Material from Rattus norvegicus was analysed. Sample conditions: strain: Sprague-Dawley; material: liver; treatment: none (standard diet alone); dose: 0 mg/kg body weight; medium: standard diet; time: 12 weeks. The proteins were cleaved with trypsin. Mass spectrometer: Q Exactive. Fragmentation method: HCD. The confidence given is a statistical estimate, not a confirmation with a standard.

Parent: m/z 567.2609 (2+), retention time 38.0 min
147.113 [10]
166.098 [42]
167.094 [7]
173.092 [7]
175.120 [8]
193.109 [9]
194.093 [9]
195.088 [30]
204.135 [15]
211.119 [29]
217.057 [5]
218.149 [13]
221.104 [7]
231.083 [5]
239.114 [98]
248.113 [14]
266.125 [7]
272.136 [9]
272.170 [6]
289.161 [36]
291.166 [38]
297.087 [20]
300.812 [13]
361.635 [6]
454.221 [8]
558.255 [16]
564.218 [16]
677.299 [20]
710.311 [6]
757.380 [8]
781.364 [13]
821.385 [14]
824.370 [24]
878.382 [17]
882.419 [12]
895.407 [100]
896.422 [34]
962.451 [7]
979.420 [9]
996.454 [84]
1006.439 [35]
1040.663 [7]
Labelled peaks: {"289.161": "y(2)", "564.218": "y(4)", "677.299": "y(5)", "824.370": "y(6)", "895.407": "y(7)", "996.454": "y(8)", "239.114": "b(2)", "272.136": "y(2)-NH3", "878.382": "y(7)-NH3", "979.420": "y(8)-NH3", "221.104": "b(2)-H2O", "211.119": "a(2)", "558.255": "prec-H2O++", "173.092": "internal TA"}
Best match: HTAFIC(cam)DRN, high
Modified residues: carbamidomethylation on C6
Calculated mass: 1132.5084 Da
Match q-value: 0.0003
Protein match: Phosphopantothenate--cysteine ligase (Ppcs, D4A6X7)
Taxon: Rattus norvegicus
Stretches of unproven order: C6-D7, R8-N9